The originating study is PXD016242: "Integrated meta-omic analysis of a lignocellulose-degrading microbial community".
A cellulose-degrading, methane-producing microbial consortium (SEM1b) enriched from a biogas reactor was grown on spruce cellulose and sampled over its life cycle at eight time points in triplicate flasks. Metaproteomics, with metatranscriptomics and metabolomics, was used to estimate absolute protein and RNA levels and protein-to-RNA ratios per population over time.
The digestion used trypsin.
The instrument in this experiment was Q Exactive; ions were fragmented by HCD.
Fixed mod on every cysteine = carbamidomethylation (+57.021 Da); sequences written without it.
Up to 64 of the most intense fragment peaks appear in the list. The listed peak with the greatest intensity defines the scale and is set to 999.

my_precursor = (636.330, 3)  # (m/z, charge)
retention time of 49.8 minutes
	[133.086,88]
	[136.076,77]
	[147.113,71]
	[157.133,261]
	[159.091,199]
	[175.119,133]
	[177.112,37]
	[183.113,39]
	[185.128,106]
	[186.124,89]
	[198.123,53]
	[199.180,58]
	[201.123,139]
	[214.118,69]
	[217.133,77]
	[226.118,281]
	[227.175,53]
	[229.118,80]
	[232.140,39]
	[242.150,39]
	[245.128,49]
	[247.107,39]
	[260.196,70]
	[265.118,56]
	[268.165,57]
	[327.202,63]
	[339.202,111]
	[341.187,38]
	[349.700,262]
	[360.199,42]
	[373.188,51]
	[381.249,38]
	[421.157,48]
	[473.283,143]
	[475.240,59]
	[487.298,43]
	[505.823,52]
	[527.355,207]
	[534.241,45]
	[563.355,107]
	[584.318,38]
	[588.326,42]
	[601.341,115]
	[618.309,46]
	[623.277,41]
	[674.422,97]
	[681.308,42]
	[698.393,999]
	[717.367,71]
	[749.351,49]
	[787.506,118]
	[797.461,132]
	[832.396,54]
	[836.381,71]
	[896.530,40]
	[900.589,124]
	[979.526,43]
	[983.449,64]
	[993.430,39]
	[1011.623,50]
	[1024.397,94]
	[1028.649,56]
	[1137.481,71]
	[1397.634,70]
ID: AAMM(ox)LFGSWVVPQIQGR
Confidence: 60%
Alternative assignments: AAM(ox)MLFGSWVVPQIQGR (confidence 35%)
The site of the modification is ambiguous.
Measured neutral mass: 1905.968 Da
Interpreted peaks for the leading candidate:
159.091,immonium W
175.119,y(1)
232.140,y(2)
339.202,int. PQI
341.187,y(6)-17^2
349.700,y(6)^2
360.199,y(3)
373.188,int. SWV
421.157,b(4)
473.283,y(4)
534.241,b(5)
584.318,y(5)-17
601.341,y(5)
681.308,b(6)
698.393,y(6)
797.461,y(7)
896.530,y(8)
993.430,b(9)-18